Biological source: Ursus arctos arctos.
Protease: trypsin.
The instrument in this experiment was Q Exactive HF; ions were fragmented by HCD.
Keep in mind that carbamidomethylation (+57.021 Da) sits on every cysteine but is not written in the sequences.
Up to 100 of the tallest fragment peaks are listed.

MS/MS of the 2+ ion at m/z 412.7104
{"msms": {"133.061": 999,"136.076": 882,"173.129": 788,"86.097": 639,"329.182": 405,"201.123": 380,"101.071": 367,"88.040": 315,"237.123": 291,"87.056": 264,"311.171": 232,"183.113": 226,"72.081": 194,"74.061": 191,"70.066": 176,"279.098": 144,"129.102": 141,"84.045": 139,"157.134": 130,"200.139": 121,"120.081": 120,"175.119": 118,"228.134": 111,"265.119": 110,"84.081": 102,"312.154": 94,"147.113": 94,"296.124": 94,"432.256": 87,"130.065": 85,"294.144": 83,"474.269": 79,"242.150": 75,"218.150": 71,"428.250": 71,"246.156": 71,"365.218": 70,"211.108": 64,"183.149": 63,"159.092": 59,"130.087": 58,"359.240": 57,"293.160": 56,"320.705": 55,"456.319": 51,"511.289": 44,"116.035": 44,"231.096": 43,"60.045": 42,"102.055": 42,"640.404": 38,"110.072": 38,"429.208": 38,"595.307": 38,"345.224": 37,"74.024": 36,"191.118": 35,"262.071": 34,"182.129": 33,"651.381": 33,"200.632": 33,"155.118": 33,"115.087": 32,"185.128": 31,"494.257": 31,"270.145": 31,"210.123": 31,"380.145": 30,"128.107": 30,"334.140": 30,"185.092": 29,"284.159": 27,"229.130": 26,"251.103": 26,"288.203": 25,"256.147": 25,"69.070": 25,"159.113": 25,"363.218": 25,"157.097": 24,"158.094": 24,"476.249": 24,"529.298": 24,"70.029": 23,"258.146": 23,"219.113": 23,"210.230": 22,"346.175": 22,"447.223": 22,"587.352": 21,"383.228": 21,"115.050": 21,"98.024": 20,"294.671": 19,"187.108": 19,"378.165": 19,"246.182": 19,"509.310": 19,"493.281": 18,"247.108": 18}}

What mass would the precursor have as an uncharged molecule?
Neutral mass: 823.406 Da; formula: (m/z − 1.00728) × 2.

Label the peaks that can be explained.
60.045 (a1); 72.081 (Imm-V); 74.061 (Imm-T); 84.045 (Imm-Q-17); 86.097 (Imm-L/I); 87.056 (Imm-N); 101.071 (Imm-Q); 115.050 (y1-18); 116.035 (y1-17); 133.061 (y1); 136.076 (Imm-Y); 173.129 (a2); 183.113 (b2-18); 200.139 (internal QV-28); 201.123 (b2); 228.134 (internal QV); 237.123 (internal TY-28); 242.150 (internal IQ); 247.108 (internal TY-18); 265.119 (internal TY); 279.098 (y2-17); 296.124 (y2); 311.171 (b3-18); 312.154 (b3-17); 329.182 (b3); 380.145 (y3-17); 428.250 (b4); 511.289 (b5-18); 529.298 (b5)

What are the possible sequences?
- SIQVTYN, 0.95

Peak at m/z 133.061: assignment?
That's y1 at m/z 133.061, in other words the last residue (N), charge 1+.

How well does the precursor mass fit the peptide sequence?
Against the calculated m/z of 412.7111, the error is -1.6 ppm.